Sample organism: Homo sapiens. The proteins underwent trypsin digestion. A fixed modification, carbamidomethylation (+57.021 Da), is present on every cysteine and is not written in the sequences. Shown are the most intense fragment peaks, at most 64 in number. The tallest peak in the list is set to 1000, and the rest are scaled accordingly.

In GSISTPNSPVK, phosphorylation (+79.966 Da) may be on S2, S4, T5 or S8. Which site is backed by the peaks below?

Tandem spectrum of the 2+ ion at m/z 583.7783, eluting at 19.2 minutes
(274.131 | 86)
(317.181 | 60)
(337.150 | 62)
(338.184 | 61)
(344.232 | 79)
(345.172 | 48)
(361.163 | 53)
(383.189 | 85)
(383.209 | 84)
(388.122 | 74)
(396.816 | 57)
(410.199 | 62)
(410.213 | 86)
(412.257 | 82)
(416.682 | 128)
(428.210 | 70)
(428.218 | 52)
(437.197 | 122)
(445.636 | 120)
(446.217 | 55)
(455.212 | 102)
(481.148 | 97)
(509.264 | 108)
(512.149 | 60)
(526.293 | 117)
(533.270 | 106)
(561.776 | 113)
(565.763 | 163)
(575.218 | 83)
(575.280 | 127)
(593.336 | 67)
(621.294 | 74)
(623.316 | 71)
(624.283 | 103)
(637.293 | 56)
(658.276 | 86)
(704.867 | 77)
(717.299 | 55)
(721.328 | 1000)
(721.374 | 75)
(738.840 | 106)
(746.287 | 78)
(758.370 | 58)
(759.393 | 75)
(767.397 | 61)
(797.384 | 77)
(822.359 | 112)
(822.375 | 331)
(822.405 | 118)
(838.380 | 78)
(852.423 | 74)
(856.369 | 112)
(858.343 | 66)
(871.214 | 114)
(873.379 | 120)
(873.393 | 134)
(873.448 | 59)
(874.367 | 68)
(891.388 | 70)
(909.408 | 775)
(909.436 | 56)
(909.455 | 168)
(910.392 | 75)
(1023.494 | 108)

Answer: S8 (GSISTPNS(ph)PVK). The modification must be on S8, not on T5, to fit b5 at 446.217, y5 at 624.283 and y6 at 721.328. Checked against y5 at 624.283, y6 at 721.328 and y7 at 822.375: S8 fits, no fit for S4. It is S8, and not S2, that fits y6 at 721.328, y7 at 822.375 and y8 at 909.408.

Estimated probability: 99%
Fragment assignments:
a4	317.181
b4	345.172
y6²⁺	361.163
y4-H3PO4	412.257
b5-H2O	428.218
b5	446.217
y8²⁺	455.212
y5-H3PO4	526.293
int. PNS(ph)PV	575.218
y5	624.283
y6	721.328
y7	822.375
y8-H2O	891.388
y8	909.408